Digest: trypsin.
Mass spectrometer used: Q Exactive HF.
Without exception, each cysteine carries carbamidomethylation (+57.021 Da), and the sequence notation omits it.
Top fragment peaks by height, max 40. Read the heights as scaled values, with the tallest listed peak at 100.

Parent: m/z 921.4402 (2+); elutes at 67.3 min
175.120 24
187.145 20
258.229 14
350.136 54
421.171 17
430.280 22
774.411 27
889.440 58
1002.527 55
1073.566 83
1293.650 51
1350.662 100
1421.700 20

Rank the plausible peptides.
SDFAAGGYALDTQDAALR
How sure: 99%

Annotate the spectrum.
175.120 = y(1) | 430.280 = y(4) | 774.411 = y(7) | 889.440 = y(8) | 1002.527 = y(9) | 1073.566 = y(10) | 1293.650 = y(12) | 1350.662 = y(13) | 1421.700 = y(14) | 350.136 = b(3) | 421.171 = b(4)

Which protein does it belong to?
Alpha/beta hydrolase (PWF71_07095, A0AAJ6AR61, Microbacterium maritypicum), residues 146 to 163; it is shared, with other genes numbering 3.